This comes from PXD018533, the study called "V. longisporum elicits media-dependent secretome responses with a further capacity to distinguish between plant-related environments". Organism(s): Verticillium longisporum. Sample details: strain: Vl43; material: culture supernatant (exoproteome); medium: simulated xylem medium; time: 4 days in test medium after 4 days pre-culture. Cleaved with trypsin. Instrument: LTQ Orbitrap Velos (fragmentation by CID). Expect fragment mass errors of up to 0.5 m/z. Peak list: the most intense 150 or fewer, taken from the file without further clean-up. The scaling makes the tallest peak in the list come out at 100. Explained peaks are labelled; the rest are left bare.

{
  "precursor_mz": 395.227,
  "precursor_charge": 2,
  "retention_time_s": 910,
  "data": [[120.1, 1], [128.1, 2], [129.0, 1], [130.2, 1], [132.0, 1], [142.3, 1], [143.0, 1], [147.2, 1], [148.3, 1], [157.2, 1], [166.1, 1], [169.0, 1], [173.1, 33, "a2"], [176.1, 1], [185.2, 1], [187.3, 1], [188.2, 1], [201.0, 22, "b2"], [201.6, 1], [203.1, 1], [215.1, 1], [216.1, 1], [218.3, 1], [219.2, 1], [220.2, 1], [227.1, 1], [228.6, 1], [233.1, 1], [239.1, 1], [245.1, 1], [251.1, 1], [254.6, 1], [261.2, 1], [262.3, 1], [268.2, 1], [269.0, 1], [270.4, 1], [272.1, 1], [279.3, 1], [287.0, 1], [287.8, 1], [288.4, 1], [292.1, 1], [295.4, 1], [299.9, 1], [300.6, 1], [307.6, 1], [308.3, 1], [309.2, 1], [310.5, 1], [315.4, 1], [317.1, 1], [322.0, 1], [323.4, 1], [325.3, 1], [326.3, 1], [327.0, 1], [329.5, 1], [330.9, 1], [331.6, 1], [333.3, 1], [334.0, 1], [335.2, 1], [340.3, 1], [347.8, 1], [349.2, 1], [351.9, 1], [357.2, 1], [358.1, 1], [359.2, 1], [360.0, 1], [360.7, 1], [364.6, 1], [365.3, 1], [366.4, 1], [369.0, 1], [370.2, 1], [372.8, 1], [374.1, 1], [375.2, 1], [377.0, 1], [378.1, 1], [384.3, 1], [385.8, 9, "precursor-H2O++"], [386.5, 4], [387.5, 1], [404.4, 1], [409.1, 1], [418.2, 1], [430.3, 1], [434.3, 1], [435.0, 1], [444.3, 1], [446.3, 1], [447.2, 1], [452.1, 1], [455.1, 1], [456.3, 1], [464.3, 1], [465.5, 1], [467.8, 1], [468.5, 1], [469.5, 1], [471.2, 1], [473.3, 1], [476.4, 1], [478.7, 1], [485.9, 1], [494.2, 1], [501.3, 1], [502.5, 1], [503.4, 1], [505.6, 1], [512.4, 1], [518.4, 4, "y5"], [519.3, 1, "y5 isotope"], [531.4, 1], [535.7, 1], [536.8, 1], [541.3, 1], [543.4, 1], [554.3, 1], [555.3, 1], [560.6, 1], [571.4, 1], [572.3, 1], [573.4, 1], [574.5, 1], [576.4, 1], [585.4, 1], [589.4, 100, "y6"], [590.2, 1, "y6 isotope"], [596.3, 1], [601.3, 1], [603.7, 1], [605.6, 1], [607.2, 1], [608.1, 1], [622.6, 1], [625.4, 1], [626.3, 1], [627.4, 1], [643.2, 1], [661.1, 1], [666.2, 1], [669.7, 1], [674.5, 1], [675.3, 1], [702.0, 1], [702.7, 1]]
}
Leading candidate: SIANSVAK
Chance of being right: 0.99
PTMs: none | Elemental formula: C33H60N10O12 | Bond coverage: 2 of 7 | Stretches of unproven order: S1-I2, N4-K8